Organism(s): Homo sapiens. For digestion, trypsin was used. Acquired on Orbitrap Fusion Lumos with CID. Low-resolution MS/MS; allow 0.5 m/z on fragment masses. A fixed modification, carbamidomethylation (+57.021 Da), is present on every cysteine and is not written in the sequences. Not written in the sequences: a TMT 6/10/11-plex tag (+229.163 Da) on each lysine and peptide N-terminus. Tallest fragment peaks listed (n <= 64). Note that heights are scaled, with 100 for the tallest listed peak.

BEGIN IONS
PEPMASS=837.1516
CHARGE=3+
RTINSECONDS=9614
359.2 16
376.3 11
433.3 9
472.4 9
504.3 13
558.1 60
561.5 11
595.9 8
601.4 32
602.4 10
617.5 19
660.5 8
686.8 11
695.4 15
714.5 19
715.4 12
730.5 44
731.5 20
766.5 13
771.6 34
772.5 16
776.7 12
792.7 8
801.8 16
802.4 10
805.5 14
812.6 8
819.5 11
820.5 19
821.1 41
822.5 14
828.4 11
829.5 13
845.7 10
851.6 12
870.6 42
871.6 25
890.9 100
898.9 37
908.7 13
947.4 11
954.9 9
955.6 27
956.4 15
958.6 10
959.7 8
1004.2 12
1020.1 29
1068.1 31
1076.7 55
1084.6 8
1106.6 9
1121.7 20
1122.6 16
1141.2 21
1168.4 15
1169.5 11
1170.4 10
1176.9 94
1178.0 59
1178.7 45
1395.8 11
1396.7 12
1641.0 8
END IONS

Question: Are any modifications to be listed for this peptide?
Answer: Modifications to report: none.

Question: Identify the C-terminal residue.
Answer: K (lysine).

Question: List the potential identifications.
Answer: EIEIGVPNAQDRLDILQK (very strong)

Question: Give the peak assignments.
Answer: b1 = 359.2; y1 = 376.3; b2 = 472.4; y2 = 504.3; y7^2 = 558.1; b3 = 601.4; b3 13C = 602.4; y3 = 617.5; b4 = 714.5; y4 = 730.5; y4 13C = 731.5; b5 = 771.6; b5 13C = 772.5; b12^2 = 776.7; y12^2 = 820.5; y5 = 845.7; b6 = 870.6; b6 13C = 871.6; b14^2 = 890.9; y14^2 = 898.9; b15^2 = 947.4; y15^2 = 955.6; y6 = 958.6; y16^2 = 1020.1; b17^2 = 1068.1; b11 = 1395.8